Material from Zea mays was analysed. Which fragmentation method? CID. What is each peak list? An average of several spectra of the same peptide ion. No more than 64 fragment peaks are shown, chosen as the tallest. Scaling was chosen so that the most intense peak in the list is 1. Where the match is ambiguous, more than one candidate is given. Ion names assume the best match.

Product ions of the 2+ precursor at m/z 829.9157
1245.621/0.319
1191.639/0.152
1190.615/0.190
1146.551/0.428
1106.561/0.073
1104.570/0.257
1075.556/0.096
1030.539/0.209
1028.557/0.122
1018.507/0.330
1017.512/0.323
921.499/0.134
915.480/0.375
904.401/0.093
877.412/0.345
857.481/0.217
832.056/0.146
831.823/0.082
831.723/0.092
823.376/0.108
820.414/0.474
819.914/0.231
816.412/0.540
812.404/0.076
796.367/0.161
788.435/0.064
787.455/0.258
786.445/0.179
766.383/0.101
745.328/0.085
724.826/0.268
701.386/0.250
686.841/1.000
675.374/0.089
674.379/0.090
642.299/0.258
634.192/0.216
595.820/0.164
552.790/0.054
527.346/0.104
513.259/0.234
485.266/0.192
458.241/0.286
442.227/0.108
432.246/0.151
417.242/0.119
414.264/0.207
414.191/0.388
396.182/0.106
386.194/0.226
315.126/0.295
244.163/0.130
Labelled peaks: {"1146.551": "y10", "414.191": "b5", "1018.507": "y9 M+1", "1017.512": "y9", "1245.621": "y11", "315.126": "b4", "642.299": "b7", "513.259": "b6", "386.194": "a5", "857.481": "y8", "414.264": "y4", "485.266": "a6", "786.445": "y7", "244.163": "y2", "396.182": "b5-H2O", "527.346": "y5"}
Peptide: AGADVVEC(cam)AC(cam)VIGLPK [secure, 99%]
PTMs: carbamidomethylation on C8 and carbamidomethylation on C10
Explained intensity: 35%
Bonds covered: 9 of 15
Residues the ladder does not order: A1-D4, C10-V11, G13-L14, P15-K16